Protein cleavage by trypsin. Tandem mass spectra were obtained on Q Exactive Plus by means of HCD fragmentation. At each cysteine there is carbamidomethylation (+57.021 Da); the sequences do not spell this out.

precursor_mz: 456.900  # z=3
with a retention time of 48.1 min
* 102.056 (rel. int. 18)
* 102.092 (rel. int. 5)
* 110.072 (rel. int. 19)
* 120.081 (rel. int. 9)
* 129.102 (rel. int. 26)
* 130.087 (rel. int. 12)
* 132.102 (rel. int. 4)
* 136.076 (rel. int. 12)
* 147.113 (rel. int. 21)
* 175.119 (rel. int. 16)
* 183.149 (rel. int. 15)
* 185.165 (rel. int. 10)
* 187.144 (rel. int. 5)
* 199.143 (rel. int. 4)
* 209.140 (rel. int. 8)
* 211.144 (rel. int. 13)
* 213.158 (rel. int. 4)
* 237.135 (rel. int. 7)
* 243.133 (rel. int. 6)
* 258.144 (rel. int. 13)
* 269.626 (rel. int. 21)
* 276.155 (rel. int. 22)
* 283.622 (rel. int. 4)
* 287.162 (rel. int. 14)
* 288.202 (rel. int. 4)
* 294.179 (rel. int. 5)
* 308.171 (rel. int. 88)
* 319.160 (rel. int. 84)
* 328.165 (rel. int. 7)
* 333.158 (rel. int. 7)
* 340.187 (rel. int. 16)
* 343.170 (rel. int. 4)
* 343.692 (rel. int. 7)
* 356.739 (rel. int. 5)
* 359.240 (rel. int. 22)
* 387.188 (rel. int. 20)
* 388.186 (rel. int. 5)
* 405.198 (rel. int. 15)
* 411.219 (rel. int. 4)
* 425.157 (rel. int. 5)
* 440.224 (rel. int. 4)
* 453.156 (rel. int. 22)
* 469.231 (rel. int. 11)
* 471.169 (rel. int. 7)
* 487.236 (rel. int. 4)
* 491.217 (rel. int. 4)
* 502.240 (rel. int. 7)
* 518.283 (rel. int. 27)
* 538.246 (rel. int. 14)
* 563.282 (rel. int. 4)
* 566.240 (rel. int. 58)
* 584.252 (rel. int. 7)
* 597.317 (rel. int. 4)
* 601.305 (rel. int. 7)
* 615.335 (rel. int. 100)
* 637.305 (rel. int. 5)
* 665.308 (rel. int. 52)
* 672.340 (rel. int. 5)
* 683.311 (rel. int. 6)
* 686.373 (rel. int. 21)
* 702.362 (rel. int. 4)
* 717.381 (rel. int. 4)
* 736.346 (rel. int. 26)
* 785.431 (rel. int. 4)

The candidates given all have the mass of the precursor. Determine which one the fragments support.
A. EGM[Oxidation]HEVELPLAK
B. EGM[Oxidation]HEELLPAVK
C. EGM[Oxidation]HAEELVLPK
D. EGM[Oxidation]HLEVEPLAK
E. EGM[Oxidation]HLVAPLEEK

Answer E: EGM[Oxidation]HLVAPLEEK. b and y ions matched: 2 for A, 2 for B, 2 for C, 4 for D and 10 for E.

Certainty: confident
Ion assignments: 147.113 [y1]; 276.155 [y2]; 405.198 [y3]; 518.283 [y4]; 615.335 [y5]; 308.171 [y5++]; 686.373 [y6]; 343.692 [y6++]; 471.169 [b4]; 584.252 [b5]; 129.102 [y1-H2O]; 130.087 [y1-NH3]; 258.144 [y2-H2O]; 387.188 [y3-H2O]; 453.156 [b4-H2O]; 566.240 [b5-H2O]; 283.622 [b5-H2O++]; 665.308 [b6-H2O]; 333.158 [b6-H2O++]; 736.346 [b7-H2O]; 102.056 [a1]; 183.149 [internal PL-CO]; 185.165 [internal LV-CO]; 211.144 [internal PL]; 213.158 [internal LV]; 243.133 [internal LE]; 340.187 [internal PLE]; 469.231 [internal PLEE]; 110.072 [Imm-H]